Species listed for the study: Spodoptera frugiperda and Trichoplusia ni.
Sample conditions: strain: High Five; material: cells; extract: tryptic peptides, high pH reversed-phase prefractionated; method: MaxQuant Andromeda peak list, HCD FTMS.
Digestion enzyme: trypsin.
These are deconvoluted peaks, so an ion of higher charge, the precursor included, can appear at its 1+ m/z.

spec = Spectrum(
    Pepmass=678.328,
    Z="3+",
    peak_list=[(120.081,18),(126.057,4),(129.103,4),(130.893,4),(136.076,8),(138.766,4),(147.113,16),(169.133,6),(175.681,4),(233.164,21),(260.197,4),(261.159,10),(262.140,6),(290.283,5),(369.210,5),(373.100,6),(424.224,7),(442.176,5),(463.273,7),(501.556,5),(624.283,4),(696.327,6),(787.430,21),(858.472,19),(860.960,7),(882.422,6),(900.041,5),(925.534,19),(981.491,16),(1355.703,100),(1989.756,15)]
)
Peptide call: FIYMFSEQEAAENNVLK 90%
Mods: none | Monoisotopic mass: 2031.9612 Da | Explained intensity: 35% | From protein: UDP-glucuronosyltransferase (LOC113499670, A0A7E5W709) | Position in protein: 207-223 | Organism: Trichoplusia ni | Precursor neutral mass: 2031.962 Da | Order taken from the database: F1-I2, M4-E9, A11-V15
Annotated peaks: 120.081 F immonium; 129.103 y1-H2O+; 136.076 Y immonium; 147.113 y1+; 233.164 a2+; 260.197 y2+; 261.159 b2+; 424.224 b3+; 787.430 y7+; 858.472 y8+